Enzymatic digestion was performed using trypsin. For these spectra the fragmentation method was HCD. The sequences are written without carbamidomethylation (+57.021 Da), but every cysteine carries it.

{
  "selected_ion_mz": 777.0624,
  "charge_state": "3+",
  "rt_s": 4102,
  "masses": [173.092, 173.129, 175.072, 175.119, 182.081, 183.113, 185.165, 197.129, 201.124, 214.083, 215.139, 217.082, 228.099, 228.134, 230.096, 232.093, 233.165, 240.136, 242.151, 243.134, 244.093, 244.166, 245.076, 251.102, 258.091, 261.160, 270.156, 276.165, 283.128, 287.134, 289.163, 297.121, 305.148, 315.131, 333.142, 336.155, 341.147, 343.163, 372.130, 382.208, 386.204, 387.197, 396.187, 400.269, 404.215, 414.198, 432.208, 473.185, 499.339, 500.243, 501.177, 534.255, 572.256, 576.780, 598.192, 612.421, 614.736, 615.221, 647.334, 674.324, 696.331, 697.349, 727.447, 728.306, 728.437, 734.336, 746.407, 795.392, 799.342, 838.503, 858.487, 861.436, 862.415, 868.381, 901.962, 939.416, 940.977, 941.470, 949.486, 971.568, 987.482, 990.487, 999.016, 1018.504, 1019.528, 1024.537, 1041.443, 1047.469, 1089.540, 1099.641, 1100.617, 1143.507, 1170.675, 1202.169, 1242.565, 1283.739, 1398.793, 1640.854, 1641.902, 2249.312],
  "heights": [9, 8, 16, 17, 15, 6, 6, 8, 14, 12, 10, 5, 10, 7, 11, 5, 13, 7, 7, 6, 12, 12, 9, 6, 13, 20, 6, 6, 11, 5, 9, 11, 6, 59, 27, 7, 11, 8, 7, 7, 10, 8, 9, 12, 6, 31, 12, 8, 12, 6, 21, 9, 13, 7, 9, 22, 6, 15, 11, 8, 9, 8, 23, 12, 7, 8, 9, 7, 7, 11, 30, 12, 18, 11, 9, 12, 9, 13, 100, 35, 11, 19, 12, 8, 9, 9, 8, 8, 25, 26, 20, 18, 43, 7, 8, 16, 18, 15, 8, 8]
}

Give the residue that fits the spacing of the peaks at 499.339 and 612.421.
Observed 113.082, residue mass 113.084, matched to leucine or isoleucine (L/I).

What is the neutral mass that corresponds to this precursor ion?
2328.165 Da, from (m/z − 1.00728) × 3.

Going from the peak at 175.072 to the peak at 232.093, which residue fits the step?
The distance between the peaks is 57.021, which fits the residue mass of glycine (G), 57.021.

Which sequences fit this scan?
SSGTVPCNENLAQLMDLVRPK (near certain)

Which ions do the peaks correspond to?
ion	m/z
y(2)	244.166
y(3)	400.269
y(4)	499.339
y(5)	612.421
y(6)	727.447
y(7)	858.487
y(8)	971.568
y(9)	1099.641
y(10)	1170.675
y(11)	1283.739
y(14)	1640.854
y(16)^2+	949.486
y(17)^2+	999.016
b(2)	175.072
b(3)	232.093
b(4)	333.142
b(5)	432.208
y(16)-NH3^2+	940.977
b(3)-H2O	214.083
b(4)-H2O	315.131
b(5)-H2O	414.198
a(4)	305.148
a(5)	404.215
internal-TV-CO	173.129
internal-TV-H2O	183.113
internal-VP	197.129
internal-TV	201.124
internal-NL	228.134
internal-PC-CO	230.096
internal-QL	242.151
internal-NE	244.093
internal-PC	258.091
internal-PCNE	501.177
internal-PCNEN	615.221
internal-PCNENL	728.306
y(16)-NH3^2+ isotope	941.470

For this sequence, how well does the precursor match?
The m/z calculates to 777.0595, so the error is +3.8 ppm.

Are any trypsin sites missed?
The peptide contains none.

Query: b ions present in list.
b2, b3, b4 and b5.

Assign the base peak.
m/z: 949.486 | Ion: y(16)^2+ | Description: the last 16 residues (PCNENLAQLMDLVRPK), charge 2+